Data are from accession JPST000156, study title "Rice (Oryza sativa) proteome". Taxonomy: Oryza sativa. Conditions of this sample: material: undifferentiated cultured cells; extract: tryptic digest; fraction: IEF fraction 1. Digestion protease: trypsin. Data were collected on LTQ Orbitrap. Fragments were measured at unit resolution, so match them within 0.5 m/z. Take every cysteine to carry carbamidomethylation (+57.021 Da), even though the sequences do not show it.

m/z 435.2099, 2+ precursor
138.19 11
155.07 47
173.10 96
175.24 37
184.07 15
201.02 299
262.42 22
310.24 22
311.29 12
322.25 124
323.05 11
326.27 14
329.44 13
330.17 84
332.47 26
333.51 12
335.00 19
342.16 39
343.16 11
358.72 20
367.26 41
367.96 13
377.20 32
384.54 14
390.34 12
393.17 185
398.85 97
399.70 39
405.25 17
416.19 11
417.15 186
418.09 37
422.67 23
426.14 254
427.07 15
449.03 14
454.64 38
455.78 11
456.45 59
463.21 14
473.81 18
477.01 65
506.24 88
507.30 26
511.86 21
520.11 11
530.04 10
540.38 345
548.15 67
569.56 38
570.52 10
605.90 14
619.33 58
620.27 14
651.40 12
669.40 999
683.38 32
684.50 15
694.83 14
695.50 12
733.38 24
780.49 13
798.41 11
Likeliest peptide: AEEFAFR, 99%
Mods: none | Formula: C40H56N10O12 | Precursor error: -3.1 ppm | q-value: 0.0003 | Precursor neutral mass: 868.405 Da | Order not fixed by the main ion series: A1-E2
Assignments:
a2 173.10
y1 175.24
b2 201.02
y2 322.25
b3 330.17
y3 393.17
p-H2O++ 426.14
y4 540.38
b5 548.15
y5 669.40